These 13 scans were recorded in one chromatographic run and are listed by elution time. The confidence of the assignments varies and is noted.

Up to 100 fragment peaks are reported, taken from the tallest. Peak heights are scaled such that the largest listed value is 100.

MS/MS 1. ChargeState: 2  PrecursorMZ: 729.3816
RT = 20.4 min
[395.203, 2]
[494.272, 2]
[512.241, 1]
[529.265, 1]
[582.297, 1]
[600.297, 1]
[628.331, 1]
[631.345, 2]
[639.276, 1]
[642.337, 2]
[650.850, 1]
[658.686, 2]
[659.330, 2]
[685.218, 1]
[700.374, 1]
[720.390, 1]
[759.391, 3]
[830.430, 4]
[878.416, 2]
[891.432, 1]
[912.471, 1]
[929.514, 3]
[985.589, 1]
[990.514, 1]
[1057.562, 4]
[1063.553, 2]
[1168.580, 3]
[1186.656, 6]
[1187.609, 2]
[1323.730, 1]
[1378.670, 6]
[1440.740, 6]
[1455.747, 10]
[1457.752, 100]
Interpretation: SAIEQVAQHVGYR (very likely)
Modifications: none | Formula: C63H100N20O20 | Mass error: +4.4 ppm | Cleavages seen: 6 of 12 | Measured neutral mass: 1456.749 Da
Ions assigned:
m/z 395.20: y3
m/z 494.27: y4
m/z 759.39: y6
m/z 830.43: y7
m/z 1057.56: y9
m/z 529.27: b5
m/z 628.33: b6
m/z 1063.55: b10
m/z 912.47: y8-NH3
m/z 1168.58: y10-H2O
m/z 512.24: b5-NH3
m/z 1457.75: p

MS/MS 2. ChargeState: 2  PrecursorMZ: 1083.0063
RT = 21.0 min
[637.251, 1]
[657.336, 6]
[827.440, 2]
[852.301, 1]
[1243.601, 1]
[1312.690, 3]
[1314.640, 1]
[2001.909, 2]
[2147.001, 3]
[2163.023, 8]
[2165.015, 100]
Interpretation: YTESSSPVATDAEGLPSSPNR (very likely)
Modifications: none | Formula: C90H141N25O37 | Mass error: +2.8 ppm | Cleavages seen: 4 of 20 | Measured neutral mass: 2163.998 Da
Ions assigned:
m/z 657.34: y6
m/z 827.44: y8
m/z 1243.60: y12
m/z 1314.64: y13
m/z 637.25: b6-H2O
m/z 2165.02: p

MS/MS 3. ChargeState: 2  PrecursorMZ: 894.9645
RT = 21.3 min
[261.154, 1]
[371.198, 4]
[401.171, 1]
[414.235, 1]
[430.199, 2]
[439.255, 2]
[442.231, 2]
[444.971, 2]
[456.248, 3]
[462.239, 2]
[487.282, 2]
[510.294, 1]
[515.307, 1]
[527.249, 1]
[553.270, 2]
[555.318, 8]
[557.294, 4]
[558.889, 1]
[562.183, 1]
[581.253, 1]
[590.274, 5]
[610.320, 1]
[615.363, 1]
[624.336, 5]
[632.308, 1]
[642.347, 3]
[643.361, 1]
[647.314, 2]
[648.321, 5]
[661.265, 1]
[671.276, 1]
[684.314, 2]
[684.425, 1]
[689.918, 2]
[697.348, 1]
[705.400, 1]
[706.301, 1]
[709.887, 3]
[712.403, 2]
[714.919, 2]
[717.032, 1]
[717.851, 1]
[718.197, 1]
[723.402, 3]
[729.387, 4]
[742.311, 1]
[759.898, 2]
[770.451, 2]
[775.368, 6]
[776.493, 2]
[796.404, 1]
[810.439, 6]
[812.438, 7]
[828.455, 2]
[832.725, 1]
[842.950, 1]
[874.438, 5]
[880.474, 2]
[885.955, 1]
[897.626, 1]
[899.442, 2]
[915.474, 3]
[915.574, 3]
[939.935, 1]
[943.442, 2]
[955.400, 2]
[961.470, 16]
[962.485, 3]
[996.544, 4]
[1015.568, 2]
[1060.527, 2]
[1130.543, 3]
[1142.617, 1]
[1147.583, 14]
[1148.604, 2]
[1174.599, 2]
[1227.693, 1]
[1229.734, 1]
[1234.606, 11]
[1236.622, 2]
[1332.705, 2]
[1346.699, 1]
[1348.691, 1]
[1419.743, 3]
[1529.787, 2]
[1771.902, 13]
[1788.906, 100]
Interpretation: VGDVALSSVSVQGNAGSGGK (near certain)
Modifications: none | Formula: C73H125N23O29 | Mass error: +7.3 ppm | Cleavages seen: 10 of 19 | Measured neutral mass: 1787.914 Da
Ions assigned:
m/z 261.15: y3
m/z 647.31: y8
m/z 775.37: y9
m/z 874.44: y10
m/z 961.47: y11
m/z 1060.53: y12
m/z 1147.58: y13
m/z 1234.61: y14
m/z 371.20: b4
m/z 442.23: b5
m/z 555.32: b6
m/z 642.35: b7
m/z 729.39: b8
m/z 828.46: b9
m/z 915.47: b10
m/z 1142.62: b12
m/z 943.44: y11-H2O
m/z 1130.54: y13-NH3
m/z 624.34: b7-H2O
m/z 810.44: b9-H2O
m/z 996.54: b11-H2O
m/z 414.24: a5
m/z 885.96: p-H2O²⁺
m/z 1788.91: p

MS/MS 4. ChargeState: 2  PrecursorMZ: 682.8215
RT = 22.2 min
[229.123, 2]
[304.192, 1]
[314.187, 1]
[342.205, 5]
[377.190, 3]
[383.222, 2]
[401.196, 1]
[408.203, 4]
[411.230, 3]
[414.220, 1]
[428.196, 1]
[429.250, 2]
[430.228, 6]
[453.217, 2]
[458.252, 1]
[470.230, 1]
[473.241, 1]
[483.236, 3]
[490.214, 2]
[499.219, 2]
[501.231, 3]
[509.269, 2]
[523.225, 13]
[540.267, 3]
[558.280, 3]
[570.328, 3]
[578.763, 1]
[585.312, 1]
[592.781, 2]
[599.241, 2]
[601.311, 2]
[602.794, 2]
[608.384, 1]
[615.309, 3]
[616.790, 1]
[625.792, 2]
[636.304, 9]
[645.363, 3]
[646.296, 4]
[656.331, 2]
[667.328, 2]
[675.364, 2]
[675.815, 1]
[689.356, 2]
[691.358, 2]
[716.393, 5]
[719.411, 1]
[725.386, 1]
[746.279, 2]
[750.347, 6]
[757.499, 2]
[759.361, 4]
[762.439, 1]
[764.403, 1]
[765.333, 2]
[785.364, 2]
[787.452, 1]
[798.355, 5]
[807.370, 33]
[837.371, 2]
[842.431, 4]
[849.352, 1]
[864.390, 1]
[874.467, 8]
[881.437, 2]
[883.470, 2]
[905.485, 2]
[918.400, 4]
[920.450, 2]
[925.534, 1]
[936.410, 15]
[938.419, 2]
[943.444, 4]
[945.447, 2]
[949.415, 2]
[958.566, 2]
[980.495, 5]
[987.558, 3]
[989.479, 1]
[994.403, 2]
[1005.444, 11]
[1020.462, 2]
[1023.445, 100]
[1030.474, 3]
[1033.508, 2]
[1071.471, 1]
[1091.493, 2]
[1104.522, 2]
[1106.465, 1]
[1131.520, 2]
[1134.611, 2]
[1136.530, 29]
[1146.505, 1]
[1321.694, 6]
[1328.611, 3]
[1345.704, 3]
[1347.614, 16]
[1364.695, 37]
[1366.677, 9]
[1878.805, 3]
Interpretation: DLISEGNIDC(+57.02)TK (near certain)
Modifications: carbamidomethylation on C10 | Formula: C55H93N15O23S | Mass error: -0.4 ppm | Cleavages seen: 7 of 11 | Measured neutral mass: 1363.628 Da
Ions assigned:
m/z 523.23: y4
m/z 636.30: y5
m/z 750.35: y6
m/z 807.37: y7
m/z 936.41: y8
m/z 1023.45: y9
m/z 1136.53: y10
m/z 342.21: b3
m/z 558.28: b5
m/z 842.43: b8
m/z 918.40: y8-H2O
m/z 1005.44: y9-H2O
m/z 616.79: y11-NH3²⁺
m/z 411.23: b4-H2O
m/z 540.27: b5-H2O

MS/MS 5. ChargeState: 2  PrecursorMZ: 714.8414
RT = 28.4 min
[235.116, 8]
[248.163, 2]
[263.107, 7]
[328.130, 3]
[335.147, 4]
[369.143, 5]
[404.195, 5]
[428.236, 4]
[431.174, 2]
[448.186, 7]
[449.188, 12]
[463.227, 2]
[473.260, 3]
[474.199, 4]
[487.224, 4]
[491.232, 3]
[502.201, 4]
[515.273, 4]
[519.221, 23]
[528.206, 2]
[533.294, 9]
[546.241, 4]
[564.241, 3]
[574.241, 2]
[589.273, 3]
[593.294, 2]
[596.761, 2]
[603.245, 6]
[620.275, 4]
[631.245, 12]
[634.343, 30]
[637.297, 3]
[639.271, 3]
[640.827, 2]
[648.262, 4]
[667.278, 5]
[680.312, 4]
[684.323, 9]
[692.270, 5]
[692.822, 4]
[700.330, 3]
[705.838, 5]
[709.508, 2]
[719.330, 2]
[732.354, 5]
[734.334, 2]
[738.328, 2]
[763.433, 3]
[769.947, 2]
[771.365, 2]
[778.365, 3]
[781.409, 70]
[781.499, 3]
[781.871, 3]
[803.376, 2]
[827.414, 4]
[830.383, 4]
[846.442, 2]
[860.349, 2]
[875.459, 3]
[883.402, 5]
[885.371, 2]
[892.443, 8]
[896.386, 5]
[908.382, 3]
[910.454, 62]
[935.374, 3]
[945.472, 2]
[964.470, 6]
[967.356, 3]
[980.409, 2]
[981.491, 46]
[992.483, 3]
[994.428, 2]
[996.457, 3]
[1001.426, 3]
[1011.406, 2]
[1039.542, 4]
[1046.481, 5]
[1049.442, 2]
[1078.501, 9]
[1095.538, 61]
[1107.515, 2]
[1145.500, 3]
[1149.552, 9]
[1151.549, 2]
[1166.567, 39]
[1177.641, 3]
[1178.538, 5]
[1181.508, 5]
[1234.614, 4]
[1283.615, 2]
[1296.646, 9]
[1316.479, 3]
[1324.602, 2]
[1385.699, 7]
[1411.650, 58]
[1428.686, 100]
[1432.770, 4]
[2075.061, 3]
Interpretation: DFANAEFTDAVTK (near certain)
Modifications: none | Formula: C63H93N15O23 | Mass error: +8.0 ppm | Cleavages seen: 9 of 12 | Measured neutral mass: 1427.668 Da
Ions assigned:
m/z 248.16: y2
m/z 533.29: y5
m/z 634.34: y6
m/z 781.41: y7
m/z 910.45: y8
m/z 981.49: y9
m/z 1095.54: y10
m/z 1166.57: y11
m/z 263.11: b2
m/z 448.19: b4
m/z 519.22: b5
m/z 648.26: b6
m/z 896.39: b8
m/z 1011.41: b9
m/z 1181.51: b11
m/z 892.44: y8-H2O
m/z 964.47: y9-NH3
m/z 1078.50: y10-NH3
m/z 1149.55: y11-NH3
m/z 502.20: b5-NH3
m/z 631.25: b6-NH3
m/z 705.84: p-H2O²⁺
m/z 404.20: internal FANA

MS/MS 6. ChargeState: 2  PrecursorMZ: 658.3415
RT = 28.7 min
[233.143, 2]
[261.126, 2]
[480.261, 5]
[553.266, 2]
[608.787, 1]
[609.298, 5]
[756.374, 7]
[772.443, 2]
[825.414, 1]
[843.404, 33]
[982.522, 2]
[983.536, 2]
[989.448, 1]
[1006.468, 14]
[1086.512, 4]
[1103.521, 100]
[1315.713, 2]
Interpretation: VIPYSFEYAAR (near certain)
Modifications: none | Formula: C63H90N14O17 | Mass error: +5.8 ppm | Cleavages seen: 6 of 10 | Measured neutral mass: 1314.668 Da
Ions assigned:
m/z 480.26: y4
m/z 609.30: y5
m/z 756.37: y6
m/z 843.40: y7
m/z 1006.47: y8
m/z 1103.52: y9
m/z 989.45: y8-NH3
m/z 261.13: internal PY

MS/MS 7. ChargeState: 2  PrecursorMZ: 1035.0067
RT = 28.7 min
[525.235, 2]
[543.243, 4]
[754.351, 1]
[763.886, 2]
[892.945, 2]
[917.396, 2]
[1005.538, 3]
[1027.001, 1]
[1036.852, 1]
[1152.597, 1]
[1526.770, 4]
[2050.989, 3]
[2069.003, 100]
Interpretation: EGVQEPNYFGSVTQASTVR (toss-up)
Measured neutral mass: 2067.999 Da
Ions assigned:
m/z 1005.54: y10
m/z 1152.60: y11
m/z 1526.77: y14
m/z 763.89: y14²⁺
m/z 543.24: b5
m/z 754.35: b7
m/z 917.40: b8
m/z 525.24: b5-H2O
m/z 2069.00: p

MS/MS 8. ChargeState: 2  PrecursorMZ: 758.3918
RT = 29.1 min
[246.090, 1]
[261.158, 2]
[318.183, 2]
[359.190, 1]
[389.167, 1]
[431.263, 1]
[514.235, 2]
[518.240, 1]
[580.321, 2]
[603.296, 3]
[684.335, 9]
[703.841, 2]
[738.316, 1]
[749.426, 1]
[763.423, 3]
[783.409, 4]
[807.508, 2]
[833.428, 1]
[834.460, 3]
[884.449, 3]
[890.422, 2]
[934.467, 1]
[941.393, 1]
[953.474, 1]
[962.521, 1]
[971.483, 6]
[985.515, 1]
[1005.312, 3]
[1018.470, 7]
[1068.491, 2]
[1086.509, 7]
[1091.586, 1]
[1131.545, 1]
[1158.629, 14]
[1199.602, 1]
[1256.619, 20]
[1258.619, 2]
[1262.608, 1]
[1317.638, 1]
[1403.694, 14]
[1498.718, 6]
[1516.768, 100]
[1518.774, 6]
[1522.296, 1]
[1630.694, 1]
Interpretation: IFGINSTVGIDDHK (very likely)
Modifications: none | Formula: C67H106N18O22 | Mass error: -2.5 ppm | Cleavages seen: 8 of 13 | Protein: ORM1 protein 2 (AM587_10015394, W2L589) | Protein positions: 142-155 | Measured neutral mass: 1514.769 Da
Ions assigned:
m/z 514.24: y4
m/z 684.34: y6
m/z 783.41: y7
m/z 884.45: y8
m/z 971.48: y9
m/z 261.16: b2
m/z 318.18: b3
m/z 431.26: b4
m/z 953.47: y9-H2O
m/z 1068.49: y10-NH3

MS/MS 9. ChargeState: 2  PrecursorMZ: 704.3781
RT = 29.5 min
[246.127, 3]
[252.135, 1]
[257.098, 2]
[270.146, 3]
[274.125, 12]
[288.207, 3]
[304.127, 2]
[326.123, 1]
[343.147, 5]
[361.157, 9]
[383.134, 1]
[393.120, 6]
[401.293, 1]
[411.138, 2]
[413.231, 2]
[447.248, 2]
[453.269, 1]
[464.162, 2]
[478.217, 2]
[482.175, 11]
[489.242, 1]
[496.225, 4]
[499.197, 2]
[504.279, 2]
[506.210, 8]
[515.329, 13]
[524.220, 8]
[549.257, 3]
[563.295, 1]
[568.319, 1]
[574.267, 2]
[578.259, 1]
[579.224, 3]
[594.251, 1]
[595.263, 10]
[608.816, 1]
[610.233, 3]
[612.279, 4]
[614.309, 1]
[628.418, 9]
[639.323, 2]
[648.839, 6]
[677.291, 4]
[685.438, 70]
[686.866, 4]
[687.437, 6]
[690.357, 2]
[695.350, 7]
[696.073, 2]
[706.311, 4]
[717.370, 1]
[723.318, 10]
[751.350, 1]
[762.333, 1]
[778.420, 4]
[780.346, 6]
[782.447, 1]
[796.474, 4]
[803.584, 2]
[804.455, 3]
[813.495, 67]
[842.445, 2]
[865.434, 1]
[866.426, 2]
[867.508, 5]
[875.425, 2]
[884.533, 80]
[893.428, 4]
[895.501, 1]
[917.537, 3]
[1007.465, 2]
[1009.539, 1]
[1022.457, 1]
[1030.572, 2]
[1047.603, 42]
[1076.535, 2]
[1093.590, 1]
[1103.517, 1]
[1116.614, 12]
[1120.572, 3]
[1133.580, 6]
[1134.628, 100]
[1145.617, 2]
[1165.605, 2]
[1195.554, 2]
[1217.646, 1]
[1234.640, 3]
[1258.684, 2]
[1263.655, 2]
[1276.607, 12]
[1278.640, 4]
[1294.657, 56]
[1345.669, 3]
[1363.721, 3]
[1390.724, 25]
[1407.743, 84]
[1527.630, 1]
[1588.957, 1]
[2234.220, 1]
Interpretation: IC(+57.02)SYAQGLNLIR (near certain)
Modifications: carbamidomethylation on C2 | Formula: C61H102N18O18S | Mass error: +5.4 ppm | Cleavages seen: 10 of 11 | Measured neutral mass: 1406.742 Da
Ions assigned:
m/z 288.21: y2
m/z 401.29: y3
m/z 515.33: y4
m/z 628.42: y5
m/z 685.44: y6
m/z 813.50: y7
m/z 884.53: y8
m/z 1047.60: y9
m/z 1134.63: y10
m/z 1294.66: y11
m/z 274.13: b2
m/z 361.16: b3
m/z 524.22: b4
m/z 595.26: b5
m/z 723.32: b6
m/z 780.35: b7
m/z 893.43: b8
m/z 1007.47: b9
m/z 1120.57: b10
m/z 796.47: y7-NH3
m/z 867.51: y8-NH3
m/z 1030.57: y9-NH3
m/z 1116.61: y10-H2O
m/z 639.32: y11-NH3²⁺
m/z 343.15: b3-H2O
m/z 506.21: b4-H2O
m/z 762.33: b7-H2O
m/z 875.43: b8-H2O
m/z 1103.52: b10-NH3
m/z 246.13: a2
m/z 496.23: a4
m/z 865.43: a8
m/z 1407.74: p
m/z 411.14: internal C(+57.02)SY
m/z 482.18: internal C(+57.02)SYA

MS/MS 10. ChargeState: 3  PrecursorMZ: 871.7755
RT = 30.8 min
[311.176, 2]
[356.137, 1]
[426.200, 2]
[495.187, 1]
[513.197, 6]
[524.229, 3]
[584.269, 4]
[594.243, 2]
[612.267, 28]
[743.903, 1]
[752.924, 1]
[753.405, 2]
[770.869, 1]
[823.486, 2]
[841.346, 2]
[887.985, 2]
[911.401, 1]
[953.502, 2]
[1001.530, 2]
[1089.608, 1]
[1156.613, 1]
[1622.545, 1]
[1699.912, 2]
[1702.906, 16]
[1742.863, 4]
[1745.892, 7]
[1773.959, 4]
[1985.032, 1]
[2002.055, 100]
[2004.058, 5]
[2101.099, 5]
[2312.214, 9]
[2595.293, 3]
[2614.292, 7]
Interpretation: ADDPNVPMAPTPAIEGVDHNGLVVGK (very likely)
Modifications: none | Formula: C113H181N31O38S | Mass error: +5.4 ppm | Cleavages seen: 7 of 25 | Protein: Exportin-5 (AM587_10005422, W2GEZ8) | Protein positions: 5-30 | Measured neutral mass: 2612.305 Da
Ions assigned:
m/z 823.49: y8
m/z 752.92: y15²⁺
m/z 1702.91: y17
m/z 1773.96: y18
m/z 2002.06: y20
m/z 1001.53: y20²⁺
m/z 2101.10: y21
m/z 2312.21: y23
m/z 1156.61: y23²⁺
m/z 513.20: b5
m/z 612.27: b6
m/z 911.40: b9
m/z 743.90: y15-H2O²⁺
m/z 1985.03: y20-NH3
m/z 495.19: b5-H2O
m/z 584.27: a6
m/z 311.18: internal PNV
m/z 426.20: internal DPNV

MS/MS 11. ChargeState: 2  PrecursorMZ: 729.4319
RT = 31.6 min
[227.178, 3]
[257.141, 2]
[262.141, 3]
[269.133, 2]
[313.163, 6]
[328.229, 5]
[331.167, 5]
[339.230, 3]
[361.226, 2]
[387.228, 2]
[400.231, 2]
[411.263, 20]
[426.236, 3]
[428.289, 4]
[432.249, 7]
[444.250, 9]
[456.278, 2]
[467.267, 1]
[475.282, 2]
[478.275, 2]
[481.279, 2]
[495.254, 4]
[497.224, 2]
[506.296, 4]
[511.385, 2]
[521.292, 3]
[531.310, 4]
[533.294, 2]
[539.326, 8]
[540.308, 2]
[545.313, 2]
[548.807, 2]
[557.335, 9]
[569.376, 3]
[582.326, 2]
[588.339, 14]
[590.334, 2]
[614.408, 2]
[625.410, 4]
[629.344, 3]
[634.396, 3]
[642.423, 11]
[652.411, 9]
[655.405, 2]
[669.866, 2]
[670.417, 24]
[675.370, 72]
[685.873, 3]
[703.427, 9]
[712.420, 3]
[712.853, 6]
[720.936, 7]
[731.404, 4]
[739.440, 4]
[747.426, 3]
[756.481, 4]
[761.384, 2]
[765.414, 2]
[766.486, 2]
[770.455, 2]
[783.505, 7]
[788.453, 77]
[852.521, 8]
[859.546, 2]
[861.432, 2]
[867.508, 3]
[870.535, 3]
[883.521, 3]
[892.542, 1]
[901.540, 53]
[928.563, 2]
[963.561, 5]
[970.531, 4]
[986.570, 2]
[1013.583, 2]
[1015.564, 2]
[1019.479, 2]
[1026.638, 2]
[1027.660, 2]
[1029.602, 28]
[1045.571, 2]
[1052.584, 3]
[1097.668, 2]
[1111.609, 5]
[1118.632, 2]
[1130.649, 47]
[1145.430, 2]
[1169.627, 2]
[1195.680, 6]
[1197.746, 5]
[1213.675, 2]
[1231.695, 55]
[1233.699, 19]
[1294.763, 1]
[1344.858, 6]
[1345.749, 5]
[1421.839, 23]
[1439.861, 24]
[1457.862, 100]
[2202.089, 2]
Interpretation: ILTTQLISGVAVDK (near certain)
Modifications: none | Formula: C65H116N16O21 | Mass error: -0.6 ppm | Cleavages seen: 11 of 13 | Measured neutral mass: 1456.849 Da
Ions assigned:
m/z 262.14: y2
m/z 432.25: y4
m/z 531.31: y5
m/z 588.34: y6
m/z 675.37: y7
m/z 788.45: y8
m/z 901.54: y9
m/z 1029.60: y10
m/z 1130.65: y11
m/z 1231.70: y12
m/z 227.18: b2
m/z 328.23: b3
m/z 557.34: b5
m/z 670.42: b6
m/z 783.51: b7
m/z 870.54: b8
m/z 1026.64: b10
m/z 1097.67: b11
m/z 770.46: y8-H2O
m/z 883.52: y9-H2O
m/z 506.30: y10-H2O²⁺
m/z 1213.68: y12-H2O
m/z 411.26: b4-H2O
m/z 539.33: b5-H2O
m/z 540.31: b5-NH3
m/z 652.41: b6-H2O
m/z 766.49: b7-NH3
m/z 852.52: b8-H2O
m/z 642.42: a6
m/z 1457.86: p
m/z 444.25: internal LTTQ

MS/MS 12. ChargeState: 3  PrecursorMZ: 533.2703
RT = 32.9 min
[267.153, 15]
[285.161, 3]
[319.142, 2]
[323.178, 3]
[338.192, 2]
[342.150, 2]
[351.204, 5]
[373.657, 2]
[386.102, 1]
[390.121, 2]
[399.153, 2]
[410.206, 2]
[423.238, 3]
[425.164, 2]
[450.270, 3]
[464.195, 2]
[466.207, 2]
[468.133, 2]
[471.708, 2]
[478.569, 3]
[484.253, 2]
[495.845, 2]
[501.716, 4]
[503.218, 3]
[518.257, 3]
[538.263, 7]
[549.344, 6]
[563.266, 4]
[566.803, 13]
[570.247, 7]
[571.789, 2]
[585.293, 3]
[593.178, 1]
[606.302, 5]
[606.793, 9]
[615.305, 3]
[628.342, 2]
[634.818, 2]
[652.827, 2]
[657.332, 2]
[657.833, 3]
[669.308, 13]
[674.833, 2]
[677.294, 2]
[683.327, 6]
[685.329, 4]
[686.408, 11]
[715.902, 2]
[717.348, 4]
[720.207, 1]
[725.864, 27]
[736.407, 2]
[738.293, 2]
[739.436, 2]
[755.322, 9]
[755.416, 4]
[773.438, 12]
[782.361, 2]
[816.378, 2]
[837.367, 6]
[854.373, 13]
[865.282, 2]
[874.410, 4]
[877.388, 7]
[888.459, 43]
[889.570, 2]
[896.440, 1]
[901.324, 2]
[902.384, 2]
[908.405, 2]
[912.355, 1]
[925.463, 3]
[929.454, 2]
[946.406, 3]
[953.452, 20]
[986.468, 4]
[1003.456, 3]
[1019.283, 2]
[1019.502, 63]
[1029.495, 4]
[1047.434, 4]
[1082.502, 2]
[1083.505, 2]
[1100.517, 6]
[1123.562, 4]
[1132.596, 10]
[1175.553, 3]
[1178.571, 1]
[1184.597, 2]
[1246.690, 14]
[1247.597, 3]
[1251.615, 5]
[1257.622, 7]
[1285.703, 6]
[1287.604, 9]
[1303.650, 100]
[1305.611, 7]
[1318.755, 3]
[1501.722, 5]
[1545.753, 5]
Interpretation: FFGNLMDSHVVFGK (near certain)
Modifications: none | Formula: C75H108N18O19S | Mass error: +8.2 ppm | Cleavages seen: 10 of 13 | Measured neutral mass: 1596.789 Da
Ions assigned:
m/z 351.20: y3
m/z 450.27: y4
m/z 549.34: y5
m/z 686.41: y6
m/z 773.44: y7
m/z 888.46: y8
m/z 1019.50: y9
m/z 1132.60: y10
m/z 566.80: y10²⁺
m/z 1303.65: y12
m/z 725.86: y13²⁺
m/z 466.21: b4
m/z 1247.60: b11
m/z 755.42: y7-H2O
m/z 615.31: y11-NH3²⁺
m/z 717.35: b13-H2O²⁺
m/z 267.15: a2
m/z 319.14: internal FGN
m/z 423.24: internal SHVV

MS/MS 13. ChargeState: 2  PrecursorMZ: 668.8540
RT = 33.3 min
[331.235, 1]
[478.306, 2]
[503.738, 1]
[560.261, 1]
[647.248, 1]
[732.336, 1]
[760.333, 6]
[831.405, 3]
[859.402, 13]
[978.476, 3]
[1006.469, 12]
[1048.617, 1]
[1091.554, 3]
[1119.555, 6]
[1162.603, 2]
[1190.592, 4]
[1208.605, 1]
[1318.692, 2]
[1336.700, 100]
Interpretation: (+42.01)-MDRDSLVFLAK (near certain)
Modifications: acetylation on the N-terminus | Formula: C59H97N15O18S | Mass error: +5.8 ppm | Cleavages seen: 7 of 10 | Measured neutral mass: 1335.693 Da
Ions assigned:
m/z 331.24: y3
m/z 478.31: y4
m/z 1048.62: y9
m/z 647.25: b5
m/z 760.33: b6
m/z 859.40: b7
m/z 1006.47: b8
m/z 503.74: b8²⁺
m/z 1119.56: b9
m/z 1190.59: b10
m/z 732.34: a6
m/z 831.41: a7
m/z 978.48: a8
m/z 1091.55: a9
m/z 1162.60: a10
m/z 1336.70: p

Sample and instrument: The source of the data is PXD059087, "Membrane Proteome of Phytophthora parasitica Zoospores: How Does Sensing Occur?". Taxonomy: Phytophthora nicotianae. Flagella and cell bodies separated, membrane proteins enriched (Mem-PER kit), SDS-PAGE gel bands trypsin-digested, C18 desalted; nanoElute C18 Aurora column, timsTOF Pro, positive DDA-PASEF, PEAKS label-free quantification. Conditions of this sample: material: zoospore flagella membrane fraction; time: zoospore stage; medium: V8 liquid medium, then 2% water agar for 7 days, zoospores released in water; extract: membrane-enriched (Mem-PER), SDS-PAGE gel band in-gel tryptic digest. The digest was prepared with trypsin. Instrument = timsTOF Pro.